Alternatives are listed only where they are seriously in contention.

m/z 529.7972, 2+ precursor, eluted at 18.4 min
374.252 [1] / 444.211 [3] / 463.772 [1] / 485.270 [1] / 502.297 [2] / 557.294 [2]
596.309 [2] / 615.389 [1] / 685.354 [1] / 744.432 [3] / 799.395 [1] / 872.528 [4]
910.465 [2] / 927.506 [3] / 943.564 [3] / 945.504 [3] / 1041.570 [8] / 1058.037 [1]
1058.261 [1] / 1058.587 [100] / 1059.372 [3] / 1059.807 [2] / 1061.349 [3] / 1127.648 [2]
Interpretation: DAKEIQNKI
How sure: 99%
Molecular formula: C45H79N13O16; Matched intensity: 84%; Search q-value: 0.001; From protein: Eukaryotic translation initiation factor 4 gamma 3 (EIF4G3, O43432); Measured neutral mass: 1057.580 Da; Order not fixed by the main ion series: none
Matched peaks:
374.252: y3
502.297: y4
615.389: y5
744.432: y6
872.528: y7
943.564: y8
444.211: b4
557.294: b5
685.354: b6
799.395: b7
927.506: b8
485.270: y4-NH3
463.772: y8-NH3^2
910.465: b8-NH3
1058.587: parent

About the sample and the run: The sample is from Homo sapiens. Experimental condition: material: pancreatic islets; clinical group: non-diabetic donor; treatment: none (untreated); extract: HLA class I-bound peptides (W6/32 immunoprecipitation). The spectra come from peptides that were not subjected to protease digestion. Instrument | timsTOF SCP.